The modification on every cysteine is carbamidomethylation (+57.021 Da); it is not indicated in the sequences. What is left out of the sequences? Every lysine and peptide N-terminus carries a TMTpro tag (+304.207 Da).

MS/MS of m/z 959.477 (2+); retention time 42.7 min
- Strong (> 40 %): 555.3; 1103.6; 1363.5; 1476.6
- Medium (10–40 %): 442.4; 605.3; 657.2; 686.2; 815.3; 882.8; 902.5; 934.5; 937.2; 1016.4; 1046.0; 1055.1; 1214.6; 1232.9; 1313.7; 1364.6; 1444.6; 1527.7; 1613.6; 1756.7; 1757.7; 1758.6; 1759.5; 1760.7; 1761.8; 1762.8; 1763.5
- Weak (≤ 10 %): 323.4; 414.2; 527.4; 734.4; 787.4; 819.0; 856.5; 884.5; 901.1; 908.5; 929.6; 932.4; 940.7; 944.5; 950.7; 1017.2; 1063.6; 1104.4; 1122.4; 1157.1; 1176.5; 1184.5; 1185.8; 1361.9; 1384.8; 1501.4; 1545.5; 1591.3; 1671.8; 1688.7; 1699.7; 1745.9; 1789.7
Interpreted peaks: 414.2 = a1, 442.4 = b1, 527.4 = a2, 555.3 = b2, 605.3 = y5, 657.2 = b9²⁺, 686.2 = b3, 734.4 = y6, 787.4 = a4, 815.3 = b4, 884.5 = b5-H2O, 902.5 = b5, 950.7 = precursor-H2O²⁺, 1016.4 = y9, 1103.6 = y10, 1104.4 = y10 iso1, 1184.5 = b8, 1214.6 = y11-H2O, 1232.9 = y11, 1313.7 = b9, 1363.5 = y12, 1364.6 = y12 iso1, 1444.6 = b10, 1476.6 = y13, 1527.7 = b11-H2O, 1545.5 = b11
Best candidate: HLMESPANEMTPTR
Posterior probability: 0.99
Could also be: n/a
Formula: C74[13C]7H133N21[15N]2O26S2
Organism: Mus musculus
Neutral mass: 1916.939 Da
Residues the ladder does not order: P6-N8, P12-R14

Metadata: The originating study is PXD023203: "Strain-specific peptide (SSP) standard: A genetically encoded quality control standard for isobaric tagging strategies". Sample from Mus musculus. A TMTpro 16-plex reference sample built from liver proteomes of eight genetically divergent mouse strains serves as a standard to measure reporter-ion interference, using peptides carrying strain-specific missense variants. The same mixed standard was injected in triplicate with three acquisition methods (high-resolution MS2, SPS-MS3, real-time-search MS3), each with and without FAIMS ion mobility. Experimental condition: material: liver; mixed channels: liver from 8 mouse strains (129S1/SvImJ, A/J, C57BL/6J, CAST/EiJ, NOD/ShiLtJ, NZO/HlLtJ, PWK/PhJ, WSB/EiJ). For digestion, trypsin was used. Fragmentation by CID; spectra measured on Orbitrap Eclipse. Fragment tolerance: 0.5 m/z.